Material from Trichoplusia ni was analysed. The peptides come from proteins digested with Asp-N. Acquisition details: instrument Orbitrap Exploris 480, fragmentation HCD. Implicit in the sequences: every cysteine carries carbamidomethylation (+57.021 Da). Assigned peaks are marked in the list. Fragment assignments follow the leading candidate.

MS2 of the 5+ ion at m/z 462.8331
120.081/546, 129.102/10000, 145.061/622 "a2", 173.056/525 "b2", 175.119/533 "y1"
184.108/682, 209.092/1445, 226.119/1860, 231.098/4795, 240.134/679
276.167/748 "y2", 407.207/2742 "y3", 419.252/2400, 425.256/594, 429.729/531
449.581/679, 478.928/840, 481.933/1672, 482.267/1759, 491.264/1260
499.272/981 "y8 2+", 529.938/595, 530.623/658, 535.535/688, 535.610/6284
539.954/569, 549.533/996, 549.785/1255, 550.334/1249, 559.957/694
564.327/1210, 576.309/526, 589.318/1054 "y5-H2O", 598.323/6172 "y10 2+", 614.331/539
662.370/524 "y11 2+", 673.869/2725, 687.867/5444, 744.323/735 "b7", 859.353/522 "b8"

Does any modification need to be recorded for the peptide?
No, none to report.

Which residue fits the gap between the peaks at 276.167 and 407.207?
The gap is 131.040, which matches methionine (M), residue mass 131.040.

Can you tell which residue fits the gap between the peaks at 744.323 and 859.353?
For a gap of 115.030, the match is aspartate (D), with residue mass 115.027.

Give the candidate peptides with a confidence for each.
DGARESQDQKPTPRHSIMTR - 0.99

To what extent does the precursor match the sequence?
Against the calculated m/z of 462.8332, the error is -0.2 ppm.

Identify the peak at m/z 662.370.
The ion y11 2+ accounts for m/z 662.370: the last 11 residues (KPTPRHSIMTR), charge 2+.

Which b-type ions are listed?
b2, b7 and b8.

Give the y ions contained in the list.
y1, y2, y3, y8, y10 and y11.